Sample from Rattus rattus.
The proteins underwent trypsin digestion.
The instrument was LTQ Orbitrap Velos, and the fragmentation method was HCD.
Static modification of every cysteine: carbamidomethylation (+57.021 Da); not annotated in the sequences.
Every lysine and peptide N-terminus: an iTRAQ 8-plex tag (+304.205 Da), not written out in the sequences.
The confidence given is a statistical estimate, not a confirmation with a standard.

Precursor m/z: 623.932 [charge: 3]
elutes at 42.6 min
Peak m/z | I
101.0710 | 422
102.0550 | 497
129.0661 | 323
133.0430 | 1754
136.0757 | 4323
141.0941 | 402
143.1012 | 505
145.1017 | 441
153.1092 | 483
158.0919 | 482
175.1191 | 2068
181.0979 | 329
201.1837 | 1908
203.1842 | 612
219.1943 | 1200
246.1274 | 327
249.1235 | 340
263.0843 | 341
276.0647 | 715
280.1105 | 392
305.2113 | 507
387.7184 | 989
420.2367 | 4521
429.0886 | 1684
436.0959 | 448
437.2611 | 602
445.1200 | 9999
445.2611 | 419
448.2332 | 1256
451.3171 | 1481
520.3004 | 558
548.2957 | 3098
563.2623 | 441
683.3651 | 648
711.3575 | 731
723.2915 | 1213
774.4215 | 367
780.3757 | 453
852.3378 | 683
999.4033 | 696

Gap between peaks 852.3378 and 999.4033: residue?
The separation is 147.0655, consistent with phenylalanine (F) at residue mass 147.0684.

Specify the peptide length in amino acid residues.
11 amino acid residues.

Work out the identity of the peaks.
175.1191 [y1 +R]; 448.2332 [y3 +CI]; 563.2623 [y4 +D]; 723.2915 [y5 +C]; 852.3378 [y6 +E]; 999.4033 [y7 +F]; 420.2367 [b1 +D]; 548.2957 [b2 +Q]; 711.3575 [b3 +Y]; 158.0919 [y1-NH3]; 520.3004 [a2]; 683.3651 [a3]; 276.0647 [internal CD]; 436.0959 [internal CDC]; 101.0710 [imm. Q]; 102.0550 [imm. E]; 133.0430 [imm. C(cam)]; 136.0757 [imm. Y]; 305.2113 [intact tag]

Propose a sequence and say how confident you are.
DQYCFECDCIR - very strong, 99%

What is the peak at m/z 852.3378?
The ion y6 gives the peak at m/z 852.3378; it corresponds to the last 6 residues (ECDCIR), charge 1+.

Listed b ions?
b1, b2 and b3.

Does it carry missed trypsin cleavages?
None present.

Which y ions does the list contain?
y1, y3, y4, y5, y6 and y7.